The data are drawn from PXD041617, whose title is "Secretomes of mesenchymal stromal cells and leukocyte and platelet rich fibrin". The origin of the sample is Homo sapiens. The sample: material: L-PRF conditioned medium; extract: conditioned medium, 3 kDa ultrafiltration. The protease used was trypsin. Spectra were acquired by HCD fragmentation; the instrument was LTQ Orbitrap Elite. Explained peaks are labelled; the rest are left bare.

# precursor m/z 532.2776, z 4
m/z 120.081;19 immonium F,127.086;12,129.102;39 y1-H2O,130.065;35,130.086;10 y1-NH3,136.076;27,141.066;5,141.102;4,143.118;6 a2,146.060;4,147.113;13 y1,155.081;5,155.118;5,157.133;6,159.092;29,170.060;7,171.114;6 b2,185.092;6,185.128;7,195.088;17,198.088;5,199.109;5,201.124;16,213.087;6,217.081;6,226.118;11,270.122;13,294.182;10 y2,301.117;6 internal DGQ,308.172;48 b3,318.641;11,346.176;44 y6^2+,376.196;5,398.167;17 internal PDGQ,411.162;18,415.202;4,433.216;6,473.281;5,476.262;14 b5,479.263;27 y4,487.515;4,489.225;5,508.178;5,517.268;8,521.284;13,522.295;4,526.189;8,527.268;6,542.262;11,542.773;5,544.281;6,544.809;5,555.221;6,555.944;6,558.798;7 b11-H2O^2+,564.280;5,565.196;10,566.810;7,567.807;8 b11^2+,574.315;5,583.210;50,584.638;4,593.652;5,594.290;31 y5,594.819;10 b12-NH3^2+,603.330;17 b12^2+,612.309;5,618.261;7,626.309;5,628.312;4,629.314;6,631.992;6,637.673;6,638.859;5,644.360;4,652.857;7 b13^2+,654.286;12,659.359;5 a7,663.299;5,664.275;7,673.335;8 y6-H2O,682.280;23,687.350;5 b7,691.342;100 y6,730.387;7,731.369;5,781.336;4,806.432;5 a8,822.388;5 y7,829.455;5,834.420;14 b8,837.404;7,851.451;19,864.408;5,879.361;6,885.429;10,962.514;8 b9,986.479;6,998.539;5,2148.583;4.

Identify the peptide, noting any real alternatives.
1) IGHPAPNFKATAVMPDGQFK (99%)

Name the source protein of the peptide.
Peroxiredoxin-1 (PRDX1, Q06830), residues 8 to 27.

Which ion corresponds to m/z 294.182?
Peak at m/z 294.182, assigned y2: the last 2 residues (FK), charge 1+.

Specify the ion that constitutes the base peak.
At m/z 691.342 the ion is y6, which denotes the last 6 residues (PDGQFK), charge 1+.